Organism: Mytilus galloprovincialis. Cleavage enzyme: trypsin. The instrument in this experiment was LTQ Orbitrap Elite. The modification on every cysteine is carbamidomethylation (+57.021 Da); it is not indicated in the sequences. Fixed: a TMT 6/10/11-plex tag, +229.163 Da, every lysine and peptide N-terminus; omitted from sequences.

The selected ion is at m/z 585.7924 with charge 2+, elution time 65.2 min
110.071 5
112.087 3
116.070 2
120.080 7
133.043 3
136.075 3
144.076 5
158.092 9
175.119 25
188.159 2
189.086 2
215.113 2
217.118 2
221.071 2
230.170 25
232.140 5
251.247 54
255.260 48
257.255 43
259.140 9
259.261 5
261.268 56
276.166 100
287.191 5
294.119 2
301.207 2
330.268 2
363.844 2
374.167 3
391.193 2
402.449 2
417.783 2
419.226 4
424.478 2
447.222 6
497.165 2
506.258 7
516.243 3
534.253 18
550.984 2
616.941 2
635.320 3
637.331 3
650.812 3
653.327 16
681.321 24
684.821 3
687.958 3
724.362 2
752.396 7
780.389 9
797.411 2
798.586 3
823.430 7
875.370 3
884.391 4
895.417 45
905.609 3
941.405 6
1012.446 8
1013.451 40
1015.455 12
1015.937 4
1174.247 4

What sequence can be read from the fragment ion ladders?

Precursor: m/z 585.7924; charge: 2+; neutral mass: 1169.570 Da.

y series, read from the C-terminus, starting from water plus a proton (19.018):
y1 175.119: +156.101 = R
y2 276.166: +101.047 = T
y3 391.193: +115.027 = D
y5 637.331: +246.138 = possibly F + V (order not shown)
y6 724.362: +87.031 = S
y7 884.391: +160.029 = C(+57.02)
From the last y ion to the intact peptide (MH+): 286.19 = G with the terminal +229.16

b ions, from the N-terminus, starting at a proton (1.007):
b1 287.191: +286.184 = G with the terminal +229.16
b2 447.222: +160.031 = C(+57.02)
b3 534.253: +87.031 = S
b4 681.321: +147.068 = F
b5 780.389: +99.068 = V
b6 895.417: +115.028 = D
From the last b ion up to MH+ less water: 257.15 = possibly R + T (order not shown)

The peptide that matches is GCSFVDTR, with a calculated mass of 1169.570 Da.

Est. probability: 0.99
Ions assigned: 276.166: y2, 895.417: b6, 230.170: whole tag, 175.119: y1, 681.321: b4, 534.253: b3, 653.327: a4, 780.389: b5, 259.140: y2-NH3, 158.092: y1-NH3, 506.258: a3, 120.080: F immonium, 752.396: a5, 447.222: b2, 287.191: b1, 884.391: y7, 419.226: a2, 516.243: b3-H2O, 637.331: y5, 112.087: R-NH3 immonium, 374.167: y3-NH3, 133.043: C(cam) immonium, 724.362: y6, 391.193: y3